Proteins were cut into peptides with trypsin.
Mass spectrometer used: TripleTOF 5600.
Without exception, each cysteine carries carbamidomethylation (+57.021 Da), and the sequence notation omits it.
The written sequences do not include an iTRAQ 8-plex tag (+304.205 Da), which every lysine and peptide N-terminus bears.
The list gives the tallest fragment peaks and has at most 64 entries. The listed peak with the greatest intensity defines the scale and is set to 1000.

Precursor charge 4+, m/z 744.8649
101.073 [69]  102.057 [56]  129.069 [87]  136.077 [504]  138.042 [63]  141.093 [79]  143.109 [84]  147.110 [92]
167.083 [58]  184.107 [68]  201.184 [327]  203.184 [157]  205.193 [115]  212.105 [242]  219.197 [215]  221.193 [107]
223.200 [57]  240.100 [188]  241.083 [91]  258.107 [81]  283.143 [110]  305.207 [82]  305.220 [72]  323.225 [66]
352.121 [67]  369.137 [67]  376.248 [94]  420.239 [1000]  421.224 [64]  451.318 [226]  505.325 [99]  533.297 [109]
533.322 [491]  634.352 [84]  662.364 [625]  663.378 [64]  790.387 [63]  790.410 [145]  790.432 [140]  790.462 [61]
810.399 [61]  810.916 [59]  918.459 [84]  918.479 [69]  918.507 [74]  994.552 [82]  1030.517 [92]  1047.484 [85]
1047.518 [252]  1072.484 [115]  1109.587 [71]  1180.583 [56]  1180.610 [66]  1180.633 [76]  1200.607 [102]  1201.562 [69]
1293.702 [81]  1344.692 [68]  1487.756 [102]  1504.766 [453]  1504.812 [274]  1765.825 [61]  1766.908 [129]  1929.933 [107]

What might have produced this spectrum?
DLEQQEYFDPNLADEEREK
Assignment confidence: 99%
Other candidates: none found

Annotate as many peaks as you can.
451.318 -> y1, 994.552 -> y5, 1109.587 -> y6, 1180.610 -> y7, 1293.702 -> y8, 1504.812 -> y10, 810.399 -> y11²⁺, 1766.908 -> y12, 1929.933 -> y13, 420.239 -> b1, 533.322 -> b2, 662.364 -> b3, 790.432 -> b4, 918.479 -> b5, 1047.518 -> b6, 1487.756 -> y10-NH3, 1030.517 -> b6-NH3, 505.325 -> a2, 240.100 -> internal EQ-H2O, 258.107 -> internal EQ, 136.077 -> imm(Y)

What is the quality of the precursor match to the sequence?
The calculated m/z is 744.8725, so the error is -10.2 ppm.

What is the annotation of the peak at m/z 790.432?
At m/z 790.432 the ion is b4, which denotes the first 4 residues (DLEQ), charge 1+.